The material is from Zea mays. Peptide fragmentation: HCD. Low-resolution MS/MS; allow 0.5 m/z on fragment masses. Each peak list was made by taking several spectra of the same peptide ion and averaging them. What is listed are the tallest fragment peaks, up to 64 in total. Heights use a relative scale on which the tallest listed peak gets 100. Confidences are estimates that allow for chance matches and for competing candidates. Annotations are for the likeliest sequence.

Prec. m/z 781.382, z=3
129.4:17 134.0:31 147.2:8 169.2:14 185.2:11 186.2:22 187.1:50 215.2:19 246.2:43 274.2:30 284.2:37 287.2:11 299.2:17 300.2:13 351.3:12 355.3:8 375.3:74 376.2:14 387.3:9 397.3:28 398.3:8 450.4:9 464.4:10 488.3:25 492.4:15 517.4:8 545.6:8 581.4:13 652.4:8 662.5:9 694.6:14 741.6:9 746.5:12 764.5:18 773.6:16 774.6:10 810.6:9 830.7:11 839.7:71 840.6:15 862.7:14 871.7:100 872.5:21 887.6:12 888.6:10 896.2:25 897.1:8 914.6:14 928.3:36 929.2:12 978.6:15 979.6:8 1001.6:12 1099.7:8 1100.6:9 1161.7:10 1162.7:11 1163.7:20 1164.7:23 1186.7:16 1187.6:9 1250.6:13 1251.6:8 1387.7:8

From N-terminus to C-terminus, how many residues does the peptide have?
Number of residues: 23.

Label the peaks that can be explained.
147.2: y1 +K, 351.3: y3 +GM[Oxidation], 450.4: y4 +V, 581.4: y5 +M, 652.4: y6 +A, 978.6: y10, 1387.7: y14, 694.6: y14++, 773.6: y16++ +SA, 871.7: y18++ +PV, 928.3: y19++ +I, 215.2: b2 +DV, 375.3: b3 +C[Carbamidomethyl], 488.3: b4 +I, 862.7: y18-H2O++, 187.1: a2, 810.6: y8 or b16++, 1250.6: y13 or b12, 376.2: b3 iso1, 979.6: y10 iso1

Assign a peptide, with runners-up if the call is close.
DVC[Carbamidomethyl]IIPVSAHGTNPASAAMVGM[Oxidation]K
Confidence: 95%

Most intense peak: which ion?
The m/z 871.7 peak is y18++, meaning the last 18 residues (PVSAHGTNPASAAMVGMK), charge 2+.

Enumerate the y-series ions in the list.
y1, y3, y4, y5, y6, y10, y14, y16, y18 and y19.

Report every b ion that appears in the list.
b2, b3 and b4.

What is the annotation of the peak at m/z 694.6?
The peak at m/z 694.6 comes from y14++, that is, the last 14 residues (HGTNPASAAMVGMK), charge 2+.